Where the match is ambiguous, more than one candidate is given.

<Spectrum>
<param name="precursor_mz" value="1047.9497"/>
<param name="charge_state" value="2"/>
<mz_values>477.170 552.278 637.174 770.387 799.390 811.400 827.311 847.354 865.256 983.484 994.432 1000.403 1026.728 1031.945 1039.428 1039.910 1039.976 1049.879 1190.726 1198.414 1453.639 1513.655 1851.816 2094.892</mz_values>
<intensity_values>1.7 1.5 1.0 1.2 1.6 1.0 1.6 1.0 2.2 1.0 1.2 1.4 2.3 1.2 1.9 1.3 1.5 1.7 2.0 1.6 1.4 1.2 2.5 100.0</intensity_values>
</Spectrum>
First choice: DQSHNENEEDKVSSSSFR (uncertain, 60%)
Peak identities:
- y13, 1513.66
- y16, 1851.82
- b10, 1198.41
- precursor-NH3^2, 1039.43
- precursor, 2094.89

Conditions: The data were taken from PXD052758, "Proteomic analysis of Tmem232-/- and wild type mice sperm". Taxon: Mus musculus. The sample: material: sperm from caudal epididymis; time: 8 weeks old; multiplexed genotypes: Tmem232 knockout and wild type. Digestion of the proteins employed trypsin. MS instrument: timsTOF Pro. Charge deconvolution was applied to those fragments whose charge was readable.